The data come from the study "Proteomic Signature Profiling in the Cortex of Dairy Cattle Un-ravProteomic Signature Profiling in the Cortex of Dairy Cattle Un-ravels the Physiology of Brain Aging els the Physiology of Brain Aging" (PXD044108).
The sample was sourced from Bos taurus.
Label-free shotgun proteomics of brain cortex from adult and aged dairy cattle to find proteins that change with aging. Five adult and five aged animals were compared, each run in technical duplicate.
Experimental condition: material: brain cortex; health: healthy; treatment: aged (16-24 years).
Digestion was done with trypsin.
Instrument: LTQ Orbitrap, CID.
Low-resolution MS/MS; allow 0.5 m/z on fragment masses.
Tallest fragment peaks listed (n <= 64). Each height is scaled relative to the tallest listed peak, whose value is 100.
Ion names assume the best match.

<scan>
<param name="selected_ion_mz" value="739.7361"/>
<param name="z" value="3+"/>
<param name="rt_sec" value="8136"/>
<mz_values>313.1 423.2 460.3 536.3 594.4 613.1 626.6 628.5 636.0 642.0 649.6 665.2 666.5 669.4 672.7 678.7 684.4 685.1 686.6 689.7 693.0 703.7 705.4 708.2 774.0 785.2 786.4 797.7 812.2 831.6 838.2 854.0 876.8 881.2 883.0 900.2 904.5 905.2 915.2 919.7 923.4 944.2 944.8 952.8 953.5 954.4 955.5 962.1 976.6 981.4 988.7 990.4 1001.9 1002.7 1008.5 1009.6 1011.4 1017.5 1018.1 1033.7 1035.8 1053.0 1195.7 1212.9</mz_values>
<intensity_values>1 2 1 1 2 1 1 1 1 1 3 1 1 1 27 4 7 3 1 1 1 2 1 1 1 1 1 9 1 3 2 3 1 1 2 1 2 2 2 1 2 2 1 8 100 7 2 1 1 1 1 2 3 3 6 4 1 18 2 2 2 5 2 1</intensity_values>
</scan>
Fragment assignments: 672.7 y18-H2O^3 or y18-NH3^3; 684.4 y12^2; 797.7 y14^2; 854.0 y15^2; 953.5 y17^2; 1017.5 y18^2; 1053.0 y19^2
Putative IDs:
  IAQPTLLLYVDAGPETMTKR - near certain, 99%
Chemical formula: C99H165N25O30S | Calculated monoisotopic mass: 2216.1875 Da | Bonds covered: 6 of 19 | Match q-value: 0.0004 | Source protein: Adenylate kinase isoenzyme 1 (AK1, P00570) | Measured neutral mass: 2216.186 Da